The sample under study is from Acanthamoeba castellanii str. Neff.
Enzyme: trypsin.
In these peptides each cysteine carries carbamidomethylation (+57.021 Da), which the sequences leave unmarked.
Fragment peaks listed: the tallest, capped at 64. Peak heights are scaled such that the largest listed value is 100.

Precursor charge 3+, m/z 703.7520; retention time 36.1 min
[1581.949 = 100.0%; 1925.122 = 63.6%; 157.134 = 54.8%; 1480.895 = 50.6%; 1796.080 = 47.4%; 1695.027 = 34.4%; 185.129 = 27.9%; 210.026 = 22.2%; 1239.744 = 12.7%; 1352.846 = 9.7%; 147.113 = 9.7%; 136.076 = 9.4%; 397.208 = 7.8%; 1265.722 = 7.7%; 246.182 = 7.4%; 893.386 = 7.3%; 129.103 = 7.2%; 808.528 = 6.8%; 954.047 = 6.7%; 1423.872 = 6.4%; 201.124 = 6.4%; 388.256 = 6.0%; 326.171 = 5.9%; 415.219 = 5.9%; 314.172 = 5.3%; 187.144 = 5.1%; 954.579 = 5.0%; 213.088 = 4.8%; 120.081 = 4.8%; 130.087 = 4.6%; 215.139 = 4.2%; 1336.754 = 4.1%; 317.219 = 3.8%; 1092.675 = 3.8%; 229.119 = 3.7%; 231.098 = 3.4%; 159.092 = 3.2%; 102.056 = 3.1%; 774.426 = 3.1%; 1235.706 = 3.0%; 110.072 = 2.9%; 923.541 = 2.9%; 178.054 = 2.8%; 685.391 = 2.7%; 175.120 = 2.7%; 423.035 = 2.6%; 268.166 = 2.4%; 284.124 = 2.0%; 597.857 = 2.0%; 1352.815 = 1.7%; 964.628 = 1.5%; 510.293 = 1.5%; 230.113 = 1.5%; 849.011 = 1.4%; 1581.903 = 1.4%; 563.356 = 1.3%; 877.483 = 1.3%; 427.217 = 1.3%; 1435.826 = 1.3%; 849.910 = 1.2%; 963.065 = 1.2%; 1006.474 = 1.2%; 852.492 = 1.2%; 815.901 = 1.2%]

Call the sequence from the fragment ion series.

A precursor at m/z 703.7520 with charge 3+ means a neutral mass of 2108.234 Da.

y series, C-terminal end first, starting from the mass of water plus a proton (19.018):
y1 147.113: +128.095 = K
y2 246.182: +99.069 = V
y3 317.219: +71.037 = A
y4 388.256: +71.037 = A
y? 808.528: +420.272 = an open gap
y? 964.628: +156.100 = R
y? 1239.744: +275.116 = perhaps F + Q, or K + M(+15.99) (order unknown)
y? 1352.846: +113.102 = L/I
y? 1423.872: +71.026 = A
y? 1480.895: +57.023 = G
y? 1581.949: +101.054 = T
y? 1695.027: +113.078 = L/I
y? 1796.080: +101.053 = T
y? 1925.122: +129.042 = E
The last y ion falls 184.12 short of MH+, which corresponds to perhaps A + L/I (order unknown)

From the N-terminus, the b series, with one proton (1.007) as its origin:
b2 185.129: +184.122 = perhaps A + L/I (order unknown)
b3 314.172: +129.043 = E
b4 415.219: +101.047 = T

These singly charged ions give only part of the sequence: [184.122 Da]ETLTGAL[275.116 Da]R[420.272 Da]AAVK. Leu and Ile weigh the same, so both are written L.

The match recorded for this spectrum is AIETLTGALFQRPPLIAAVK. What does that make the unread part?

The gap of 184.122 is AI, calculated 184.121.
The gap of 275.116 is FQ, calculated 275.127.
The gap of 420.272 is PPLI, calculated 420.274.
Its calculated mass is 2108.236 Da, and the precursor gives 2108.234.

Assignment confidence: 0.99
Annotated peaks: {"147.113": "y(1)", "246.182": "y(2)", "317.219": "y(3)", "388.256": "y(4)", "808.528": "y(8)", "964.628": "y(9)", "1239.744": "y(11)", "1352.846": "y(12)", "1423.872": "y(13)", "1480.895": "y(14)", "1581.949": "y(15)", "1695.027": "y(16)", "1796.080": "y(17)", "1925.122": "y(18)", "963.065": "y(18)(2+)", "185.129": "b(2)", "314.172": "b(3)", "415.219": "b(4)", "129.103": "y(1)-H2O", "130.087": "y(1)-NH3", "397.208": "b(4)-H2O", "510.293": "b(5)-H2O", "852.492": "b(9)-H2O", "923.541": "b(18)-H2O(2+)", "157.134": "a(2)", "187.144": "internal TL-CO", "213.088": "internal ET-H2O", "215.139": "internal TL", "230.113": "internal TGA", "231.098": "internal ET", "563.356": "internal PPLIAA", "102.056": "E immonium", "120.081": "F immonium"}